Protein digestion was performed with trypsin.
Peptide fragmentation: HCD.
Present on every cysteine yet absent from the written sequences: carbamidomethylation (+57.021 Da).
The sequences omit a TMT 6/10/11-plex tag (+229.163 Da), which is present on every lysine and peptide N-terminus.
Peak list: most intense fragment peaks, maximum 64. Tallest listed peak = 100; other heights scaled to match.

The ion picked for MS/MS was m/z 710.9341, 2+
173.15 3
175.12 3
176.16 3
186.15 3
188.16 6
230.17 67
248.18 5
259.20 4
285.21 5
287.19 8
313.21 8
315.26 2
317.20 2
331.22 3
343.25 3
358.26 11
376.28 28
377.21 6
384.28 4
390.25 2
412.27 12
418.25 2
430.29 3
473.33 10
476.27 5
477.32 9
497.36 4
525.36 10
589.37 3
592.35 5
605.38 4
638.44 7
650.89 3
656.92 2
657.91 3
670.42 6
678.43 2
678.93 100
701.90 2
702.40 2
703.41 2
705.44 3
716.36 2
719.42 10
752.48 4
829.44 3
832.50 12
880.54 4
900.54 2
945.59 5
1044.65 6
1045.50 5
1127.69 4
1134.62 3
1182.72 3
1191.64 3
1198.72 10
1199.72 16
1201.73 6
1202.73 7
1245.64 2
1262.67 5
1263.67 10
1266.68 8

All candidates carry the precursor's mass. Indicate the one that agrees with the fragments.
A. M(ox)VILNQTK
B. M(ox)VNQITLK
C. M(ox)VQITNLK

A

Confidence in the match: 99%
Peak identities: 230.17: intact tag | 358.26: y1-H2O+ | 376.28: y1+ | 377.21: b1+ | 412.27: b2-CH4SO+ | 476.27: b2+ | 477.32: y2+ | 525.36: b3-CH4SO+ | 589.37: b3+ | 605.38: y3+ | 638.44: b4-CH4SO+ | 678.93: precursor-CH4SO++ | 702.40: y4-NH3+ | 719.42: y4+ | 752.48: b5-CH4SO+ | 832.50: y5+ | 880.54: b6-CH4SO+ | 945.59: y6+ | 1044.65: y7+